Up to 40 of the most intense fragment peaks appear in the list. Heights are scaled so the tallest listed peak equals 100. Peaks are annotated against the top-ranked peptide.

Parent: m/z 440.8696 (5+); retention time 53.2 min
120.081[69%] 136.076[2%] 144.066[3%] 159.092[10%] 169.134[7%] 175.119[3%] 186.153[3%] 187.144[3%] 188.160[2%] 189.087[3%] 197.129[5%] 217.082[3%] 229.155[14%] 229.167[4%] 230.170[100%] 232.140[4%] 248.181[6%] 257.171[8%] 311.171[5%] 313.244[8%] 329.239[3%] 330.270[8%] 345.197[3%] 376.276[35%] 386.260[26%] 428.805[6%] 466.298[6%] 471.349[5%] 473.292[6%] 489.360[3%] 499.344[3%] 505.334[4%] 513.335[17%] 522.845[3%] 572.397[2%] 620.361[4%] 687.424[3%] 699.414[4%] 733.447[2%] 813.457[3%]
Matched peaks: y1 376.276, y2 513.335, y2++ 257.171, y3 699.414, y4 813.457, b2 505.334, b3 620.361, int. PVN 311.171, int. TIK(+229.16) 572.397, int. K(+229.16)DTI 687.424, F immonium 120.081, W immonium 159.092, cleaved tag 230.170
Peptide candidates:
1. FK(+229.16)DTIK(+229.16)PVNWHK(+229.16) (very high, 99%)
Chemical formula: C96[13C]12H169N22[15N]3O23 | Monoisotopic mass: 2199.3137 Da | Precursor error: -0.9 ppm | Bonds covered: 6 of 11 | Protein match: Cell cycle control protein 50A (Tmem30a, Q8VEK0) | Position in protein: 229-240

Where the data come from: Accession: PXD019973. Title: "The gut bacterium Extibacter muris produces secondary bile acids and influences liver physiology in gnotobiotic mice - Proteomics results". The sample analysed here came from Mus musculus. Enzyme used for proteolysis: trypsin. MS used: Q Exactive HF.